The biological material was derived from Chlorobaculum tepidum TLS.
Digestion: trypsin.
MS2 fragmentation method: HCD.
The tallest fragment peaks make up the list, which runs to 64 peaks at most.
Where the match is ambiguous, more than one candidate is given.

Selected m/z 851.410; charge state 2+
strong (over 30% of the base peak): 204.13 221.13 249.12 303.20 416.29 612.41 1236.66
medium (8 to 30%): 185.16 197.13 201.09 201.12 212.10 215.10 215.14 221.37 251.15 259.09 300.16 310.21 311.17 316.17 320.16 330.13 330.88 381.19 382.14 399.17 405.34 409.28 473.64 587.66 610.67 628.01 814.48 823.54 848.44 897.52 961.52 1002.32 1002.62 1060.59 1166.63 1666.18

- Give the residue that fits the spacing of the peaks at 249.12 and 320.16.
  The gap equals 71.04 and corresponds to alanine (A), which has a residue mass of 71.04.

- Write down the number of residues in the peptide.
  A total of 15 residues.

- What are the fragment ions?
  {"204.13": "y2+", "303.20": "y3+", "416.29": "y4+", "612.41": "y6+", "814.48": "y8+", "961.52": "y9+", "249.12": "b2+", "320.16": "b3+", "897.52": "y9-CH4SO+", "1060.59": "y10-CH4SO+", "221.13": "a2+", "197.13": "internal-PV", "201.09": "internal-AE", "259.09": "internal-EE", "310.21": "internal-PVI", "330.13": "internal-AEE", "382.14": "internal-YM[Oxidation]A", "409.28": "internal-PVIV"}

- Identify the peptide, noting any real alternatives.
  TFAEEYM[Oxidation]AMPVIVGK (prob. 90%)

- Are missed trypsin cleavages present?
  Zero.